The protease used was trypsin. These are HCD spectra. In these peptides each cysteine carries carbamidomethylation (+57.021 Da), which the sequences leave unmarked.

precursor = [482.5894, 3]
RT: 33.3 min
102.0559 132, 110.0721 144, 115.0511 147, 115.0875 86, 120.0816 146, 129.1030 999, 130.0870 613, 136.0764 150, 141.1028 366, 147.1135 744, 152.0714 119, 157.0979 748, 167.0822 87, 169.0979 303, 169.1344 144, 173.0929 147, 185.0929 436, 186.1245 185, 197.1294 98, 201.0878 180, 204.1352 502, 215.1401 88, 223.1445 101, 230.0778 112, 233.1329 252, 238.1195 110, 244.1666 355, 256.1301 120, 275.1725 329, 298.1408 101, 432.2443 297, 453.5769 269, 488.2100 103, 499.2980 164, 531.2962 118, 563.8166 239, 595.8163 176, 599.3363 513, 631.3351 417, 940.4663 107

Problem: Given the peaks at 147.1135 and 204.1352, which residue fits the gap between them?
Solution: gap=57.0217; residue=glycine (G); residue mass=57.0215

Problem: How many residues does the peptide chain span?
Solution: 13 residues.

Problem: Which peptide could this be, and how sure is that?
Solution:
* SPAEIERM[+15.9949]QIAGK: very high

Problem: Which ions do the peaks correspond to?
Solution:
mz,ion
129.10,y1-H2O
157.10,a2
147.11,y1
130.09,y1-NH3
599.34,y11-CH4SO++
204.14,y2
185.09,b2
631.34,y11++
141.10,int PA-CO
275.17,y3
169.10,int PA
453.58,y12+++
563.82,y10-CH4SO++
186.12,y2-H2O
201.09,int AE
595.82,y10++
499.30,y9-CH4SO++
173.09,int AE-CO
102.06,immonium E
256.13,b3
531.30,y9++
238.12,b3-H2O
298.14,int PAE
167.08,b2-H2O